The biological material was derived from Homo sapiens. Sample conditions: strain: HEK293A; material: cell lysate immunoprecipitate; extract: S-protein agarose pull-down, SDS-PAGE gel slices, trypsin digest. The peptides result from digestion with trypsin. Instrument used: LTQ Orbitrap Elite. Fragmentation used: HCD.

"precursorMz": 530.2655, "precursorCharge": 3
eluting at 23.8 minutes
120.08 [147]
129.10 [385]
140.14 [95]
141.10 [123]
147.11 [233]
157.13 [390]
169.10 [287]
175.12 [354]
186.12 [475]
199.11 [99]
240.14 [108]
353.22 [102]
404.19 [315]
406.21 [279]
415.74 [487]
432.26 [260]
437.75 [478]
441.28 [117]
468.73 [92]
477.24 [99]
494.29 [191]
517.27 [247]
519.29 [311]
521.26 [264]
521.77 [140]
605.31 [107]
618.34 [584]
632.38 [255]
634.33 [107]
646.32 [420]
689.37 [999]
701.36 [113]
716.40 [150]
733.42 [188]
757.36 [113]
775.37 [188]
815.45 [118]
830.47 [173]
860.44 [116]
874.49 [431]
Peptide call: TNEKVELQ[Deamidated]ELNDR, 0.95
Mods: deamidation on Q8 | Molecular formula: C65H109N19O27 | Monoisotopic mass: 1587.7740 Da | Precursor mass error: +0.4 ppm | Intensity explained: 17% | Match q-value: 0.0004 | Precursor neutral mass: 1587.775 Da
Fragment ions:
- y1, 175.12
- y3, 404.19
- y4, 517.27
- y5, 646.32
- b6, 701.36
- y6-H2O, 757.36
- y6, 775.37